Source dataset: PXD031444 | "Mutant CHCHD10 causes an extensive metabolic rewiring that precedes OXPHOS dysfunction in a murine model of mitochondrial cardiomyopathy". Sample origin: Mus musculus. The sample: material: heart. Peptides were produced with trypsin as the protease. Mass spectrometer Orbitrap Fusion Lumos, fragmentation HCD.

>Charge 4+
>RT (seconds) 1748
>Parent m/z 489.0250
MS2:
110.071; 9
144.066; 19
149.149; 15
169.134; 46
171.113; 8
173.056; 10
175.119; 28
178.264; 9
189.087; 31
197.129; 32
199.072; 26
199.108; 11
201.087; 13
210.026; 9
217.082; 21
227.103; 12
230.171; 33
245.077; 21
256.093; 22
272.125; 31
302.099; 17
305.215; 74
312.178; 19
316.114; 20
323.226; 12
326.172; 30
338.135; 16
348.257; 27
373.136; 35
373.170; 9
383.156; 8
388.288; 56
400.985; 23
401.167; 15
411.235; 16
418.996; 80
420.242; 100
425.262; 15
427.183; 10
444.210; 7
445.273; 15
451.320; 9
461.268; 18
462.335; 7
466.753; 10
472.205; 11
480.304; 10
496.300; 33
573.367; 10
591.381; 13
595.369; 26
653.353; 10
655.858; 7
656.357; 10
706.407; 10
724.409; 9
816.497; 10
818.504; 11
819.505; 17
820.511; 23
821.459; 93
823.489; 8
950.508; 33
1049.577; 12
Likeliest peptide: DTGK[+304.2071]TPVEPEVAIHR
Match confidence: 99%
Chemical formula: C79[13C]7H142N22[15N]2O27 | Explained intensity: 38% | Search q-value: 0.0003 | Protein's organism: Mus musculus | Neutral mass: 1952.071 Da
Interpreted peaks: 821.459: y7, 305.215: cleaved tag, 496.300: y4, 950.508: y8, 189.087: a2, 326.172: PVE internal, 175.119: y1, 199.072: b2-H2O, 595.369: y5, 256.093: b3-H2O, 217.082: b2, 312.178: y2, 411.235: y7++, 425.262: y3, 591.381: TGK[+304.2071] internal, 1049.577: y9, 573.367: TGK[+304.2071]-H2O internal, 706.407: b4, 466.753: y8-H2O++, 724.409: y6, 110.071: immonium H